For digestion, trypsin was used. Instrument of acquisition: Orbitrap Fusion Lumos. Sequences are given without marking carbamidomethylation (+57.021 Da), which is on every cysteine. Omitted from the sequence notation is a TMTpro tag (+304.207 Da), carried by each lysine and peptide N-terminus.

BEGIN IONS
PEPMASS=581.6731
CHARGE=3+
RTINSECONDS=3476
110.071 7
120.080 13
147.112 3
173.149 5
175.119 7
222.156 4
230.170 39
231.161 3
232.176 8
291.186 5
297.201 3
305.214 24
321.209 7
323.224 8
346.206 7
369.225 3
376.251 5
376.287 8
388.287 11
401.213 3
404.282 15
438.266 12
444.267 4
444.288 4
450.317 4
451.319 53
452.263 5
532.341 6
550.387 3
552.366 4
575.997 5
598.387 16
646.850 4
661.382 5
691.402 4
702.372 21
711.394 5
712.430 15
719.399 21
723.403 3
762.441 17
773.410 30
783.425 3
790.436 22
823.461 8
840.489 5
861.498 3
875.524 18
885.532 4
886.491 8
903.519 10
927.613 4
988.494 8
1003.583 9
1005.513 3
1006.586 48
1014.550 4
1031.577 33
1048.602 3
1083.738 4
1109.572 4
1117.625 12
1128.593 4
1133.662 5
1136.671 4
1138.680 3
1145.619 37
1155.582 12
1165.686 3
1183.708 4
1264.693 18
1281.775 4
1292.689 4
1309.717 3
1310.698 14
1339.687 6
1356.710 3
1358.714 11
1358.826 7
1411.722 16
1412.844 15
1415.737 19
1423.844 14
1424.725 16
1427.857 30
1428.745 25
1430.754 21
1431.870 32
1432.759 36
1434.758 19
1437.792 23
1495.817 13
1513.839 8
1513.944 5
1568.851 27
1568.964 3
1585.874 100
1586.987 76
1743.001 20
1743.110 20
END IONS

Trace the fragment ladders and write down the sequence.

The neutral mass of the precursor (m/z 581.6731, 3+) is 1741.997 Da.

The y series goes from the C-terminus, and its starting value is water plus a proton (19.018):
y1 451.319: +432.301 = K(+304.21)
y2 598.387: +147.068 = F
y3 712.430: +114.043 = N
y4 840.489: +128.059 = Q
Between the last y ion and the whole peptide (MH+): 902.52 = unidentified residues

b ladder, read from the N-terminal end, beginning with a proton (1.007):
b ion 719.399: +718.392 = unidentified residues
b ion 790.436: +71.037 = A
b ion 903.519: +113.083 = L/I
b ion 1031.577: +128.058 = Q
b ion 1145.619: +114.042 = N
b ion 1292.689: +147.070 = F
What is left from the last b ion to MH+ less water: 432.31 = K(+304.21)

Reading, N- to C-terminus: [718.392 Da]ALQNFK (unresolved stretches are given as masses). L is written for L/I.

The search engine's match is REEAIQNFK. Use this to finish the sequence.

[TMTpro]-REE weighs 718.393, for the gap of 718.392.
Whole peptide: calculated 1741.997 Da, measured 1741.997.

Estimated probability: 0.99
Peak assignments: 120.080 is Imm-F, 231.161 is b1++, 291.186 is y2-NH3++, 305.214 is tag ion, 451.319 is y1, 452.263 is b5++, 575.997 is precursor-NH3+++, 598.387 is y2, 646.850 is b8++, 691.402 is a3, 702.372 is b3-NH3, 712.430 is y3, 719.399 is b3, 762.441 is a4, 773.410 is b4-NH3, 790.436 is b4, 823.461 is y4-NH3, 840.489 is y4, 875.524 is a5, 886.491 is b5-NH3, 903.519 is b5, 1003.583 is a6, 1014.550 is b6-NH3, 1031.577 is b6, 1117.625 is a7, 1128.593 is b7-NH3, 1145.619 is b7, 1264.693 is y8-H2O, 1292.689 is b8, 1743.001 is precursor